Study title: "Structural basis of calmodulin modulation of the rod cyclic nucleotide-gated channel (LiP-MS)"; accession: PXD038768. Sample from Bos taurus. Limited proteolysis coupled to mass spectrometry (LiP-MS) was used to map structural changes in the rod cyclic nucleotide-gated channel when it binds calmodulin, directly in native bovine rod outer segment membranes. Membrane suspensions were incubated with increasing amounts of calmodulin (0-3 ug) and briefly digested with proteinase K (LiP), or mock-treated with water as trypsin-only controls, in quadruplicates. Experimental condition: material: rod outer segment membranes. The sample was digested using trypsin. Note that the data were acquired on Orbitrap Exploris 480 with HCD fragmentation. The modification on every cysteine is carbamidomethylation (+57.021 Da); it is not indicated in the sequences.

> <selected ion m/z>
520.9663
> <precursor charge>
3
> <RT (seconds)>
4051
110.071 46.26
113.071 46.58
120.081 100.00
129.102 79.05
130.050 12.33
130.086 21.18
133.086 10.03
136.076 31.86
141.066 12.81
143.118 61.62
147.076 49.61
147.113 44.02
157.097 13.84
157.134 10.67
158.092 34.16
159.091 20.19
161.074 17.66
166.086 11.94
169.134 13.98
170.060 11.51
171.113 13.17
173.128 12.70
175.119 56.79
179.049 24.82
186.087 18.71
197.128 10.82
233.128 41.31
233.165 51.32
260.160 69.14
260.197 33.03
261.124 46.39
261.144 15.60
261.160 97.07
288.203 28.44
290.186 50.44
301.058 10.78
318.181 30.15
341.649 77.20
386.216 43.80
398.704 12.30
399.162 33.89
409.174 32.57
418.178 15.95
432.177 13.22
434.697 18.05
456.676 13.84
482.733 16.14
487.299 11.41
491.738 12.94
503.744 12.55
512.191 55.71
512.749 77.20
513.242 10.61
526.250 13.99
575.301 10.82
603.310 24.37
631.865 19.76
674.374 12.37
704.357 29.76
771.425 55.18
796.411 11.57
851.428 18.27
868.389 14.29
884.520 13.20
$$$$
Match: NALGAIHHTISVTVK
Chance of being right: 90%
Modified residues: none; Formula: C69H117N21O20; Monoisotopic mass: 1559.8784 Da; Cleavages seen: 4 of 14
Fragment annotation: [(147.11, "y(1)"), (884.52, "y(8)"), (631.87, "y(12)^2"), (186.09, "b(2)"), (129.10, "y(1)-H2O"), (130.09, "y(1)-NH3"), (796.41, "b(8)-H2O"), (158.09, "a(2)"), (110.07, "Imm-H")]